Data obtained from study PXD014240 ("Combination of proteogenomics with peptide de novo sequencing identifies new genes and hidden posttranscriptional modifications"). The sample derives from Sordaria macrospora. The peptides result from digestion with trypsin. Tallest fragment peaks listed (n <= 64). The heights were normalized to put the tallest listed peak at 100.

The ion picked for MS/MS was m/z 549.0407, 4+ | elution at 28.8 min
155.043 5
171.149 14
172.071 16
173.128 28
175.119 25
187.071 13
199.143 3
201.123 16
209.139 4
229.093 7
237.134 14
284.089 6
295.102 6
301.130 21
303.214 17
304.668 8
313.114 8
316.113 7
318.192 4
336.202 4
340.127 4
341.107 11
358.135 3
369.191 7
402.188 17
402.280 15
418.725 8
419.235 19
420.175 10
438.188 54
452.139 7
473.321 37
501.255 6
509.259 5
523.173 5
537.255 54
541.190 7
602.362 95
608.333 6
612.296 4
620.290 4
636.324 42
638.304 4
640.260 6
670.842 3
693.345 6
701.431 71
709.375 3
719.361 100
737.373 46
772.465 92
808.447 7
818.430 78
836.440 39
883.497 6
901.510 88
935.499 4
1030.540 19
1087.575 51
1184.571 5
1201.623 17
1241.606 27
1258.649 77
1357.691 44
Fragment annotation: 175.119 is y1; 303.214 is y2; 402.280 is y3; 473.321 is y4; 602.362 is y5; 701.431 is y6; 772.465 is y7; 901.510 is y8; 1087.575 is y10; 1201.623 is y11; 1258.649 is y12; 1357.691 is y13; 301.130 is b2; 438.188 is b3; 537.255 is b4; 636.324 is b5; 737.373 is b6; 369.191 is b6++; 836.440 is b7; 418.725 is b7++; 935.499 is b8; 883.497 is y8-H2O; 1241.606 is y12-NH3; 670.842 is y13-NH3++; 420.175 is b3-H2O; 719.361 is b6-H2O; 818.430 is b7-H2O; 638.304 is b12-NH3++; 509.259 is a4; 608.333 is a5; 709.375 is a6; 808.447 is a7; 171.149 is int(VV-CO); 172.071 is int(GN); 173.128 is int(VT-CO); 187.071 is int(GE); 199.143 is int(VV); 201.123 is int(VT); 209.139 is int(HV-CO); 229.093 is int(GNG); 237.134 is int(HV); 316.113 is int(GEE); 336.202 is int(HVV); 358.135 is int(GNGE)
Match: YHHVVTVVGNGEEAVEAVKR [0.98]
PTMs: none
Formula: C96H153N29O30
Theoretical neutral mass: 2192.1338 Da
Matched intensity: 89%
Backbone bonds with an ion: 17 of 19
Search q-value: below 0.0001
Protein: histidine kinase (SMACR_00616, A0A8S8ZHC5)
Taxon: Sordaria macrospora
Observed mass: 2192.134 Da